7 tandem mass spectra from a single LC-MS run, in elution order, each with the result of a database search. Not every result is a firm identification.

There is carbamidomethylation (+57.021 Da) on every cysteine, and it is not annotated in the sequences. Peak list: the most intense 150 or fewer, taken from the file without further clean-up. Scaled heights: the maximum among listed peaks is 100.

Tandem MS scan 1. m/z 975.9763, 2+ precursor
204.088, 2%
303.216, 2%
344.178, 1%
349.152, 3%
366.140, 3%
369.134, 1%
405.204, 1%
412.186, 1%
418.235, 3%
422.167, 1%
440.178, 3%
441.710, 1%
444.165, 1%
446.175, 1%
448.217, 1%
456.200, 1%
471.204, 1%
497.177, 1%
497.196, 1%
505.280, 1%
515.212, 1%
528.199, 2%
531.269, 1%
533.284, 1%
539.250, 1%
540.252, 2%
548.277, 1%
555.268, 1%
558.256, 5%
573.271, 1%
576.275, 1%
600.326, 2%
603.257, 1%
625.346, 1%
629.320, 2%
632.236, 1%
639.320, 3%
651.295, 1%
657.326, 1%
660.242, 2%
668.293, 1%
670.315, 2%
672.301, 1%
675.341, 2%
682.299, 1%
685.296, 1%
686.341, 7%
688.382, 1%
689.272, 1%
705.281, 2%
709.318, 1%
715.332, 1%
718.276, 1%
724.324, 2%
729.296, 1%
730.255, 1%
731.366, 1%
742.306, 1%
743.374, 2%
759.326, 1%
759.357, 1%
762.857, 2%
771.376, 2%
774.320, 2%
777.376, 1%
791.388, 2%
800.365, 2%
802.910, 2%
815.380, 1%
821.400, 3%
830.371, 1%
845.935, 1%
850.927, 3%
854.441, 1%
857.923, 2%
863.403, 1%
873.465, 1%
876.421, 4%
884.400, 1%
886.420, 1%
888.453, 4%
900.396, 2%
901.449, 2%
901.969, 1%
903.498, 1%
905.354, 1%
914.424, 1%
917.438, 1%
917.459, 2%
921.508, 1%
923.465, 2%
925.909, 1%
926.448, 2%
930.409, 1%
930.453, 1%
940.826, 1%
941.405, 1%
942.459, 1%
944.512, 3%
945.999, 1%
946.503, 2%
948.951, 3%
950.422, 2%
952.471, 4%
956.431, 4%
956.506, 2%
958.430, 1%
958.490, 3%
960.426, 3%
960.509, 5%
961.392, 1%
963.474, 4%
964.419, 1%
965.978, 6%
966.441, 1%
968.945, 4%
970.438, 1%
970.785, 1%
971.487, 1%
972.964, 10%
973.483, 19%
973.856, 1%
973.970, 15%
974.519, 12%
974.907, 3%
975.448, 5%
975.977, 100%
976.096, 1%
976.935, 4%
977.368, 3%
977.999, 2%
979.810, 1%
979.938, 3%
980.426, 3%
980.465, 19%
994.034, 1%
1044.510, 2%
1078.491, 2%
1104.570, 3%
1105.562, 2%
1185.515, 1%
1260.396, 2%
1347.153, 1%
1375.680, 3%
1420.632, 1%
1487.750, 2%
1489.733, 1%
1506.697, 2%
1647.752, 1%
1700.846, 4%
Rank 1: EMTTIVGDGTTQEAVN(+0.98)KR
Certainty: 65%
Other candidates: EMTTIVGDGTTQ(+0.98)EAVNKR, probability 5%; something else, probability 30%
The fragments leave the site open.
Peak identities, taking the likeliest candidate: 303.216 = y2, 418.235 = y3, 946.503 = y8, 1104.570 = y10, 1375.680 = y13, 845.935 = y16++, 576.275 = b5, 675.341 = b6, 558.256 = b5-H2O, 657.326 = b6-H2O, 548.277 = a5, 975.977 = precursor++

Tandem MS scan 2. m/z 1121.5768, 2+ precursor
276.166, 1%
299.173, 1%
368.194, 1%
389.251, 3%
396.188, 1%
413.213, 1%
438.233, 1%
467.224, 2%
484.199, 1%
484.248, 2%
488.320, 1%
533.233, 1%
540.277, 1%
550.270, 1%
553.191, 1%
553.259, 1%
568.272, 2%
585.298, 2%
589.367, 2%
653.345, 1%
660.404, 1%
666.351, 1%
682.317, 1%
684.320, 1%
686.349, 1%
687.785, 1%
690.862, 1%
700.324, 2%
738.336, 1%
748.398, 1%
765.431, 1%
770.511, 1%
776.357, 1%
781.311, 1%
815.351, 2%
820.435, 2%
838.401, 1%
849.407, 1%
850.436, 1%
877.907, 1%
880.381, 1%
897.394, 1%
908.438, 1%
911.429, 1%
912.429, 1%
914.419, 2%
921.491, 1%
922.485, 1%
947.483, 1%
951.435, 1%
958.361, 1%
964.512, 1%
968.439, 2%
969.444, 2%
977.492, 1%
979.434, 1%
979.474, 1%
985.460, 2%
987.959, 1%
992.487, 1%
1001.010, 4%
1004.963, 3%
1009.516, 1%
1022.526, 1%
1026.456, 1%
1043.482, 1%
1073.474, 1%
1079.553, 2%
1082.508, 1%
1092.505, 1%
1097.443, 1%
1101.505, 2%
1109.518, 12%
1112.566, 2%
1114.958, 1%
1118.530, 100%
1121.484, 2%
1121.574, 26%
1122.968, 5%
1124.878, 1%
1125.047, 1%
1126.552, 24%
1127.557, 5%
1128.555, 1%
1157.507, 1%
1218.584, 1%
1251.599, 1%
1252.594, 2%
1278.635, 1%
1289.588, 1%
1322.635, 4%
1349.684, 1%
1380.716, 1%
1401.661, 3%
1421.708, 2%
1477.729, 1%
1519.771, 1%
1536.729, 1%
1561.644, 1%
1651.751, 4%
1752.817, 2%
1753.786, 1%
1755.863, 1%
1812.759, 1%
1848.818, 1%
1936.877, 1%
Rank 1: QIPVNNVQAPVNTYQDTAAAK
Certainty: 60%
Other candidates: something else, probability 40%
Peak identities: 1082.508 = y10, 1278.635 = y12, 1349.684 = y13, 1477.729 = y14, 1001.010 = y19++, 666.351 = b6, 765.431 = b7, 964.512 = b9, 686.349 = y7-H2O, 849.407 = y8-H2O, 951.435 = y9-NH3, 992.487 = y19-NH3++, 748.398 = b7-NH3, 947.483 = b9-NH3, 1112.566 = precursor-H2O++, 1121.574 = precursor++

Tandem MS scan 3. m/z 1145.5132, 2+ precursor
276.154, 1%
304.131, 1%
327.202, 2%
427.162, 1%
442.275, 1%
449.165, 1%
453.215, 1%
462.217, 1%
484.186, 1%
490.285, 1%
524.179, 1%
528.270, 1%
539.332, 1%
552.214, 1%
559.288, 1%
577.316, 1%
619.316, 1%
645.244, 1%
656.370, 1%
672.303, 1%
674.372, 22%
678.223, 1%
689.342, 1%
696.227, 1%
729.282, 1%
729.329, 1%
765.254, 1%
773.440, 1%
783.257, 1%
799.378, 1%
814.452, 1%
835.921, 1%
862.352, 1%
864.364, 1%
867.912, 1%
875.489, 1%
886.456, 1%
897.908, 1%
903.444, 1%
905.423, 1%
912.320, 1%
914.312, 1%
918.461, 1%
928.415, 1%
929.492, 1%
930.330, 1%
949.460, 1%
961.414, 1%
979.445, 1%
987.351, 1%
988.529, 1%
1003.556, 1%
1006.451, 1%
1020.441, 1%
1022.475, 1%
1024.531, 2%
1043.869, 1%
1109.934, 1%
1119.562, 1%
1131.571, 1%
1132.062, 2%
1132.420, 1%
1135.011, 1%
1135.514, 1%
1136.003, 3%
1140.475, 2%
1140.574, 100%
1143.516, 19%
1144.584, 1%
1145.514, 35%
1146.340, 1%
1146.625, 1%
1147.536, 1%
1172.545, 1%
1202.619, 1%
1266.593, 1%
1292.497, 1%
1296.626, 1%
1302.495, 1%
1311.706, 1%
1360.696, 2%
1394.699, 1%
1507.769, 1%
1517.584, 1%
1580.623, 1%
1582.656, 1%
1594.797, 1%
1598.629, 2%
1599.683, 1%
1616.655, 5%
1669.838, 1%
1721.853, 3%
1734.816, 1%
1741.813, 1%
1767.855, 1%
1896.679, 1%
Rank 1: SCFEGDSFGTDVNTVPSTIEK
Certainty: 90%
Other candidates: none
PTMs: only the fixed ones
Elemental formula: C97H148N24O38S
Explained intensity: 33%
Peak identities: 276.154 = y2, 490.285 = y4, 577.316 = y5, 674.372 = y6, 773.440 = y7, 988.529 = y9, 1202.619 = y11, 1360.696 = y13, 1507.769 = y14, 1594.797 = y15, 524.179 = b4, 696.227 = b6, 783.257 = b7, 930.330 = b8, 987.351 = b9, 1302.495 = b12, 1517.584 = b14, 1616.655 = b15, 678.223 = b6-H2O, 765.254 = b7-H2O, 912.320 = b8-H2O, 1598.629 = b15-H2O, 1145.514 = precursor++, 449.165 = FEGD internal, 528.270 = PSTIE internal

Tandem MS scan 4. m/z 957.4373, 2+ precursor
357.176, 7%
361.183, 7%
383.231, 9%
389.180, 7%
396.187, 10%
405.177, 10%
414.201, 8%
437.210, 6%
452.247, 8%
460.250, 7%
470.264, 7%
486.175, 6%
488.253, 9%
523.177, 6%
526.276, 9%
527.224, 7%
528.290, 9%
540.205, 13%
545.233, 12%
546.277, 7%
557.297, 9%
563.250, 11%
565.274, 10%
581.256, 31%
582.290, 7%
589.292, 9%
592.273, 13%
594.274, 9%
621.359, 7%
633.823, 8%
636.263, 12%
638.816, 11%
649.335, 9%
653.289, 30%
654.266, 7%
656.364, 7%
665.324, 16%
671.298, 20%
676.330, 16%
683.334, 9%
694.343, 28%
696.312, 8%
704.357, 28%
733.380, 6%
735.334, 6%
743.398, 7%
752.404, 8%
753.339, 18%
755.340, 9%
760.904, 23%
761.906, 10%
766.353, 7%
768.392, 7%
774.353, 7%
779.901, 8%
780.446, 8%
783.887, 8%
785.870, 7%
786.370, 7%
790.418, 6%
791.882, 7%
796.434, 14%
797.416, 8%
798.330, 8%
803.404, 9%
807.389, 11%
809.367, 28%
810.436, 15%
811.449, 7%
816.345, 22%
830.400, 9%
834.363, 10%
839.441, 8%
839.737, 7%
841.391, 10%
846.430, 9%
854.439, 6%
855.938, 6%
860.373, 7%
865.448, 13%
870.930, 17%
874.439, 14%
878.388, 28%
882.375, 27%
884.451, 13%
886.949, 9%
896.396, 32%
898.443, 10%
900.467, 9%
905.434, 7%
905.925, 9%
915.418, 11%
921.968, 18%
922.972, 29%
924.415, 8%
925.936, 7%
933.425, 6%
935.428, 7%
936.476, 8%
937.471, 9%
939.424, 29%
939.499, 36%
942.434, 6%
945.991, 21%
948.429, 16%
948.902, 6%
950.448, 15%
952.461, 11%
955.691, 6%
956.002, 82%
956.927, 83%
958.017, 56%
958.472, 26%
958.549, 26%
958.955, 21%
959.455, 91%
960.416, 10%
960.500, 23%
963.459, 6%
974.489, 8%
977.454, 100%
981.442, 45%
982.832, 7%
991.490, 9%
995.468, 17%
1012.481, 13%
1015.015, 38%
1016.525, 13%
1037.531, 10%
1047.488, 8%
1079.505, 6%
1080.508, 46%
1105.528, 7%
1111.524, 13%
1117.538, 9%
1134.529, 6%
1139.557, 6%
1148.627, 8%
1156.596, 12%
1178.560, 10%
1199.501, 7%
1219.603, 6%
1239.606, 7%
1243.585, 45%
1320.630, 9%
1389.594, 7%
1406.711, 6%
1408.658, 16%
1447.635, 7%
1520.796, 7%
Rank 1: none found

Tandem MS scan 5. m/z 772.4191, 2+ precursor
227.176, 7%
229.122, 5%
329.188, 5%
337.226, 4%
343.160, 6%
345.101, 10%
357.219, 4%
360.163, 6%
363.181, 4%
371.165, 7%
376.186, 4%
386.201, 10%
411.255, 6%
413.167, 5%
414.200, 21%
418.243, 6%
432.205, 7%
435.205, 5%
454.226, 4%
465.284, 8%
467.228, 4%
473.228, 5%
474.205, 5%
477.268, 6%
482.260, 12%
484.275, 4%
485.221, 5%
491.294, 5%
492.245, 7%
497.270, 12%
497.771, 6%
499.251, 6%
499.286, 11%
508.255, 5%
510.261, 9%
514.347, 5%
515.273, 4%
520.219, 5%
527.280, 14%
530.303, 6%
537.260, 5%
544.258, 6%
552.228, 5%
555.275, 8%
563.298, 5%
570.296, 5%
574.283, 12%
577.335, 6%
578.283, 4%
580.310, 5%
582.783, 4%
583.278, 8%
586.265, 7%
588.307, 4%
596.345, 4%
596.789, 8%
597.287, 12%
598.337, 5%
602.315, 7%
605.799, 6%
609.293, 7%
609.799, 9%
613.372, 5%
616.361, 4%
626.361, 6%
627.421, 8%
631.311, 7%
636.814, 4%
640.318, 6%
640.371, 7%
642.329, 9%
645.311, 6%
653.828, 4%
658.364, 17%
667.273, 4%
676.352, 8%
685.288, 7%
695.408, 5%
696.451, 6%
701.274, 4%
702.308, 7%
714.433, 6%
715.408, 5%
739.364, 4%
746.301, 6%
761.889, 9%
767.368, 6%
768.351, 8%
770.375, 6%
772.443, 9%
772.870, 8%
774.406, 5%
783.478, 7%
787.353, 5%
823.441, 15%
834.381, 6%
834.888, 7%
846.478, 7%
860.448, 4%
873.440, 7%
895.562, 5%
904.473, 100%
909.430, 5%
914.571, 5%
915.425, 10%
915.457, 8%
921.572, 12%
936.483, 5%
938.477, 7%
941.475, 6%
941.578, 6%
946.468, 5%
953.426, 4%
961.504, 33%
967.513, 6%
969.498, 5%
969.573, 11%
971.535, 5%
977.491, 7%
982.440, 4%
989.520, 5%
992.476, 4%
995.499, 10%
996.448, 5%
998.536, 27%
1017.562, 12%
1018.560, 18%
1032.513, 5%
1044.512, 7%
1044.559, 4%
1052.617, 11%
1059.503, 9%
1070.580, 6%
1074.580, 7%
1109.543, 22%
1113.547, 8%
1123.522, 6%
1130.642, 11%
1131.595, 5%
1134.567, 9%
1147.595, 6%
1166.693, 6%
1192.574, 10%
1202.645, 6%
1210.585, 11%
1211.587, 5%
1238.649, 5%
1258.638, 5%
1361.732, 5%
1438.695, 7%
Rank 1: IDANLLPTVMLMGR
Certainty: 55%
Other candidates: something else, probability 45%
Peak identities: 363.181 = y3, 904.473 = y8, 1017.562 = y9, 1130.642 = y10, 658.364 = y12++, 229.122 = b2, 414.200 = b4, 527.280 = b5, 640.371 = b6, 510.261 = b5-NH3, 386.201 = a4, 499.286 = a5

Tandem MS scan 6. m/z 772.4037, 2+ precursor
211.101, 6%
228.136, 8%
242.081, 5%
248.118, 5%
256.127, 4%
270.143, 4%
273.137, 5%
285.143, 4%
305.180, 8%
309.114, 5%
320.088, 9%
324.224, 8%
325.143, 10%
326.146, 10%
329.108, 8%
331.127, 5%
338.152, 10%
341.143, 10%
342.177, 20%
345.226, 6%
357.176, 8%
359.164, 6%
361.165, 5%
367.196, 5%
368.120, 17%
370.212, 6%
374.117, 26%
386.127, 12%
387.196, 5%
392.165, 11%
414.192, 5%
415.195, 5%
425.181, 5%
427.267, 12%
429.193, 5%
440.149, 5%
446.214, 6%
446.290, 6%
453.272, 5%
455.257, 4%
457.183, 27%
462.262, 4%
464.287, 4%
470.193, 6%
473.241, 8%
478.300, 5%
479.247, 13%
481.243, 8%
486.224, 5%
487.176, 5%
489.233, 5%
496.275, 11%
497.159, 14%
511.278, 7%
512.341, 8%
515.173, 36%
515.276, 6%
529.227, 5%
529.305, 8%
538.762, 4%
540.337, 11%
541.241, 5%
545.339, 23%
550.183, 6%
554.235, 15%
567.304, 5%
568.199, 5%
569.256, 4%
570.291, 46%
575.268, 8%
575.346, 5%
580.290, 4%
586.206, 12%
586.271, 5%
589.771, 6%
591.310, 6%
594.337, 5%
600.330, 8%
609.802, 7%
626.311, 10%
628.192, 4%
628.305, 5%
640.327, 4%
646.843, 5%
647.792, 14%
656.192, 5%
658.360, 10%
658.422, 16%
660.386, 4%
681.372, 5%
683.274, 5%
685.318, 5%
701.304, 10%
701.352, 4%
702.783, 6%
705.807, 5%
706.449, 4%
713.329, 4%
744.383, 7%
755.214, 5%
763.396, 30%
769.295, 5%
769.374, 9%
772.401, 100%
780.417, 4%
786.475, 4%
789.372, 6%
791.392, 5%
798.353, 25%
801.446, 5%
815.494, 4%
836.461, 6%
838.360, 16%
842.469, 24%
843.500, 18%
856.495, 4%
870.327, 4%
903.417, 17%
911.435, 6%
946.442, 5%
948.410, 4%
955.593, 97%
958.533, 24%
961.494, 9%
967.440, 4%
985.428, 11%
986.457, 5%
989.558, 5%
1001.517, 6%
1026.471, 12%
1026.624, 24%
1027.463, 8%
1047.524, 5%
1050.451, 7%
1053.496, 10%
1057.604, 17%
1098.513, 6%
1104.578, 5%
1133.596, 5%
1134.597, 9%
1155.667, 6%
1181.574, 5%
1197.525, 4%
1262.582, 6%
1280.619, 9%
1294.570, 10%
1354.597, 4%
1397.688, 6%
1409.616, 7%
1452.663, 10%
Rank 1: (+42.01)-ESDLVDHFISLVK
Certainty: 70%
Other candidates: something else, probability 30%
Peak identities: 446.290 = y4, 706.449 = y6, 843.500 = y7, 958.533 = y8, 1057.604 = y9, 529.305 = y9++, 374.117 = b3, 586.271 = b5, 701.304 = b6, 838.360 = b7, 985.428 = b8, 1098.513 = b9, 1397.688 = b12, 1280.619 = b11-H2O, 763.396 = precursor-H2O++, 772.401 = precursor++

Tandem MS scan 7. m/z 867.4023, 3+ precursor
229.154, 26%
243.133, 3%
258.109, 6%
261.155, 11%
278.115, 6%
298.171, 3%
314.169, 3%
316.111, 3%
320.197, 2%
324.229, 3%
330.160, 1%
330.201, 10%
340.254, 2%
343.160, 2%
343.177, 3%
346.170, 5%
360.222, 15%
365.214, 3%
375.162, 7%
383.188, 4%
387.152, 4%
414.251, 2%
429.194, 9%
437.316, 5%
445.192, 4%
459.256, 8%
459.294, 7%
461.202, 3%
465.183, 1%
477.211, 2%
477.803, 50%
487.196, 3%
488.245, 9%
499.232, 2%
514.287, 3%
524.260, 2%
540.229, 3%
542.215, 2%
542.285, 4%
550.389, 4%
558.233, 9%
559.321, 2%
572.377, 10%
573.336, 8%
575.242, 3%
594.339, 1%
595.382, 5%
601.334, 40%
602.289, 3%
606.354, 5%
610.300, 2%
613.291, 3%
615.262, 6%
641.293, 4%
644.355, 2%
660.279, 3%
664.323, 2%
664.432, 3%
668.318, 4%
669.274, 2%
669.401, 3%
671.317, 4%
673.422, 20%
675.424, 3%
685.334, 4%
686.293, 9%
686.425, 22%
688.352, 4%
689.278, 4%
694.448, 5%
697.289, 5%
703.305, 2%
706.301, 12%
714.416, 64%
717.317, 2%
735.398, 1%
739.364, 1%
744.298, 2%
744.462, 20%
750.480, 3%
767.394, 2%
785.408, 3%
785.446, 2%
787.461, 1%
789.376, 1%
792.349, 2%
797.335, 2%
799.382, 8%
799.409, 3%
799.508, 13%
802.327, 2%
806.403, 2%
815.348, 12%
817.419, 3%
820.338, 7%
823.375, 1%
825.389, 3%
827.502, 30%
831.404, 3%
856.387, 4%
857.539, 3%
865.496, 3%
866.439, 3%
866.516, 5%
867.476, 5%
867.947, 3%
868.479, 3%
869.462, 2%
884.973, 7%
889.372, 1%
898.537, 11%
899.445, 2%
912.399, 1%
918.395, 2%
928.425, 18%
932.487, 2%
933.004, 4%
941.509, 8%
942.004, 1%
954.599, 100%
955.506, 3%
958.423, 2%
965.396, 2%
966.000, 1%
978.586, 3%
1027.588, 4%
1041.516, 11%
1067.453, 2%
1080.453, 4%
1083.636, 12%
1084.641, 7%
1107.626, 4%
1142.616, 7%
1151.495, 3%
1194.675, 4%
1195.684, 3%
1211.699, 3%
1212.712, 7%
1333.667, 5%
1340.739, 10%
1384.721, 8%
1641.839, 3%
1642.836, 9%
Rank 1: DTVENFNPYAEGGAGTGTGWVFTPL
Certainty: 90%
Other candidates: none
PTMs: none
Elemental formula: C118H166N28O39
Explained intensity: 9%
Peak identities: 229.154 = y2, 330.201 = y3, 445.192 = b4, 706.301 = b6, 820.338 = b7, 1080.453 = b9, 1151.495 = b10, 459.256 = y4-H2O, 689.278 = b6-NH3, 802.327 = b7-H2O, 792.349 = a7

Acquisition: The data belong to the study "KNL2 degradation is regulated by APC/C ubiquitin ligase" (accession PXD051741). The sample analysed here came from Arabidopsis thaliana. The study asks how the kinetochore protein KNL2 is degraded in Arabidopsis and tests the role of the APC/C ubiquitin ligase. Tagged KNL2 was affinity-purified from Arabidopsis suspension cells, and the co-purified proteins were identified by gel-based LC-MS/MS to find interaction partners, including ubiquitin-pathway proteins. Conditions of this sample: extract: IgG bead affinity purification, in-gel tryptic digest. Protein digestion was performed with trypsin. Instrument = maXis.